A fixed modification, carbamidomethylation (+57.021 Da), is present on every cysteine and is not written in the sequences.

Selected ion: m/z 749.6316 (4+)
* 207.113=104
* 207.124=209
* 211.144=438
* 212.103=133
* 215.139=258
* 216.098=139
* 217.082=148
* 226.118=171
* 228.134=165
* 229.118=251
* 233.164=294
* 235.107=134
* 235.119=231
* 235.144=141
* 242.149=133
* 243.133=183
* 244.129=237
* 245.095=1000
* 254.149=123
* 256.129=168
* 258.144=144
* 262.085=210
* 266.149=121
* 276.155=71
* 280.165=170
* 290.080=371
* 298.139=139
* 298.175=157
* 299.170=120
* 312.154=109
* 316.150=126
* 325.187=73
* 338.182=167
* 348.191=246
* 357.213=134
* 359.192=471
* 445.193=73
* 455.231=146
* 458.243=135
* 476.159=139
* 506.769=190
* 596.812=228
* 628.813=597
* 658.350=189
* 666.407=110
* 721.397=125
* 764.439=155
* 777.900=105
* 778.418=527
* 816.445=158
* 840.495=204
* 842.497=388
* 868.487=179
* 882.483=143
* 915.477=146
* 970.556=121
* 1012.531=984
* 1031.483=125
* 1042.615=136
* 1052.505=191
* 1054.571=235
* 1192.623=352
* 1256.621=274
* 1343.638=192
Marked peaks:
721.397,y6
778.418,y7
915.477,y8
458.243,y8++
1012.531,y9
506.769,y9++
338.182,y9+++
1256.621,y11
628.813,y11++
658.350,b6
868.487,b8
1054.571,b9
1343.638,b11
1192.623,y11-CH4SO
596.812,y11-CH4SO++
256.129,b3-H2O
840.495,a8
216.098,int. GSA
280.165,int. SPL-H2O
298.139,int. EVS-H2O
298.175,int. SPL
316.150,int. EVS
455.231,int. PLPM[Oxidation]
476.159,int. WCE
Matches: {"ATTDIRPIWCEVSPLPM[Oxidation]PHGSAIFQR": 0.90}
Monoisotopic mass: 2994.4844 Da
Precursor error: +4.3 ppm
Explained intensity: 42%
Bonds covered: 9 of 25

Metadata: The sample was digested using trypsin. For these measurements the instrument was Q Exactive and fragmentation was done by HCD.